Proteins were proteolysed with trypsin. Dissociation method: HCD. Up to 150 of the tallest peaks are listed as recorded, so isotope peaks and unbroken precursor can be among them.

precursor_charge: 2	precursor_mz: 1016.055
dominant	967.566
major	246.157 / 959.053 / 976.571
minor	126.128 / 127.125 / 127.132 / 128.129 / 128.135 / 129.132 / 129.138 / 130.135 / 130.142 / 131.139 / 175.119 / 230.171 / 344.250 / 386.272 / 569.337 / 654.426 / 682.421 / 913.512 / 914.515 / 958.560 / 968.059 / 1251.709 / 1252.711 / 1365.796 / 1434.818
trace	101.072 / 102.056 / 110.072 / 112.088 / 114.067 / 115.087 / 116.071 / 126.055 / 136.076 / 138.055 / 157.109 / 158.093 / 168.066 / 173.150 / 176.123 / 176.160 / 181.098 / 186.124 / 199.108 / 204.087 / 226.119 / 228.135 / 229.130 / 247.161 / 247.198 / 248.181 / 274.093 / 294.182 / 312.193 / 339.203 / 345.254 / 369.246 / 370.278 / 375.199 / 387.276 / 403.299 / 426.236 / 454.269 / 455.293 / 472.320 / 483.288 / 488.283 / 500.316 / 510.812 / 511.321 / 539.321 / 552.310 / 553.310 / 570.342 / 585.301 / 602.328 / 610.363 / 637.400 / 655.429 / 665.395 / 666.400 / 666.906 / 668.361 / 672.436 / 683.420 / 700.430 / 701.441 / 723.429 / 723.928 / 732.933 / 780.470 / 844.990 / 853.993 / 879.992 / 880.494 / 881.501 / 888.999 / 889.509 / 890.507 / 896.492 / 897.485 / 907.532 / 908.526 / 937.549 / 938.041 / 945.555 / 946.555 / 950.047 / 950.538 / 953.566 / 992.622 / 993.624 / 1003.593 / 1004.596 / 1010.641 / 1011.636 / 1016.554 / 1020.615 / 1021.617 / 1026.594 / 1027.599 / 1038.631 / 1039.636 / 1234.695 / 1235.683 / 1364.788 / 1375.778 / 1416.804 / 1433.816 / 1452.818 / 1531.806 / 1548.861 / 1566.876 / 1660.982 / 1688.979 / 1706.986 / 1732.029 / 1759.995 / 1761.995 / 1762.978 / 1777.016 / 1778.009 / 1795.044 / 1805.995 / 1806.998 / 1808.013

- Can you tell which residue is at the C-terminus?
  R (arginine).

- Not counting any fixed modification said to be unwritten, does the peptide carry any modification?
  Yep: a TMT 6/10/11-plex tag on the N-terminus and phosphorylation on S3.

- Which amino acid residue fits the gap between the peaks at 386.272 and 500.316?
  Observed difference: 114.044. Matching residue: asparagine (N). Residue mass: 114.043.

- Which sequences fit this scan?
  [+229.1629]-RNS[+79.9663]LPQIPTLNLEAR (confident)

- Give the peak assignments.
  y_2 246.157, y_1 175.119, b_3-H3PO4 569.337, reporter ion 129.138, reporter ion 127.132, reporter ion 130.135, reporter ion 128.129, reporter ion 126.128, reporter ion 127.125, reporter ion 131.139, reporter ion 129.132, reporter ion 128.135, y_11 1251.709, reporter ion 130.142, tag ion 230.171, b_4-H3PO4 682.421, b_1 386.272, y_8 913.512, Imm-R-NH3 112.088, b_3-H3PO4+i 570.342, b_4-H3PO4+i 683.420, b_2 500.316, y_1-NH3 158.093, int(PTLN) 426.236, int(LPQ) 339.203, a_2 472.320, y_12 1364.788, b_2-NH3 483.288, y_2+i 247.161, b_7-H3PO4+i 1021.617, y_5-NH3 585.301, y_8-NH3 896.492, int(PTLNL) 539.321, y_2-NH3 229.130, b_7-H3PO4 1020.615, b_1+i 387.276, y_4 488.283, y_5 602.328, int(IPT-H2O) 294.182, y_1-H2O 157.109, b_6-H3PO4 907.532, y_13-H3PO4 1433.816, int(PTLNLE) 668.361, y_9 1026.594, int(IPT) 312.193, y_1+i 176.123, b_7-H3PO4^2 510.812, Imm-Q 101.072, y_3 375.199, b_11-H3PO4^2 723.429, Imm-E 102.056

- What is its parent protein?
  Protein-tyrosine kinase 2-beta (Ptk2b, Q9QVP9), residues 373 to 387.

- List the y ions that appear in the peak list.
  y1, y2, y3, y4, y5, y8, y9, y11 and y12.